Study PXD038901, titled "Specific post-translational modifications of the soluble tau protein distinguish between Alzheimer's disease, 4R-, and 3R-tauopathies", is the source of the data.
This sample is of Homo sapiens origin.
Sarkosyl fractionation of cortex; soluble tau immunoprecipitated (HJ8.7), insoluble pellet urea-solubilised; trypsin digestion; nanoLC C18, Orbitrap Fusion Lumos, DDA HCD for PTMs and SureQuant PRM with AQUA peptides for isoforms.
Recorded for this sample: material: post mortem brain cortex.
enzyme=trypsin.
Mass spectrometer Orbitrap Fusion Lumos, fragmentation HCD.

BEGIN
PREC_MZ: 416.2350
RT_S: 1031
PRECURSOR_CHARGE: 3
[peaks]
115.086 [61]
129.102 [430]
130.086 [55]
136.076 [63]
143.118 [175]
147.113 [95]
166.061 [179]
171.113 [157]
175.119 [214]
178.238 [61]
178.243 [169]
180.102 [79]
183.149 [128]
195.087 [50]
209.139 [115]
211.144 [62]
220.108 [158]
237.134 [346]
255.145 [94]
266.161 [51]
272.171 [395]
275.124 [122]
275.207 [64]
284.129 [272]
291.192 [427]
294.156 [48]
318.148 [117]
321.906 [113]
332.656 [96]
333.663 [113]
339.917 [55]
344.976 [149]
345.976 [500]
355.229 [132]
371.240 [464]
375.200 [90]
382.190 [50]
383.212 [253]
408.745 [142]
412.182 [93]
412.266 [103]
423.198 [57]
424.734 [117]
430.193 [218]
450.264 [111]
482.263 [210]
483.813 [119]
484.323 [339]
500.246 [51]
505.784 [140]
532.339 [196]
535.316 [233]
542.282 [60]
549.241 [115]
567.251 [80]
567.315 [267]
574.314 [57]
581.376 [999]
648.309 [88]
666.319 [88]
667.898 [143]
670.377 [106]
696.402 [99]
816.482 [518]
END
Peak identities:
175.119 → y1
272.171 → y2
371.240 → y3
484.323 → y4
581.376 → y5
291.192 → y5++
696.402 → y6
505.784 → y9++
574.314 → y10++
383.212 → y10+++
237.134 → b2
294.156 → b3
423.198 → b4
666.319 → b6
333.663 → b6++
382.190 → b7++
255.145 → y2-NH3
648.309 → b6-H2O
209.139 → a2
266.161 → a3
430.193 → int. GEKD
Plausible peptides:
- VHGEKDPLVPR, probability 0.99
Formula: C55H91N17O16 | Error: +0.2 ppm | Share of listed intensity explained: 43% | Cleavages seen: 10 of 10 | Observed mass: 1245.683 Da | Peptide ends: one end was not made by the enzyme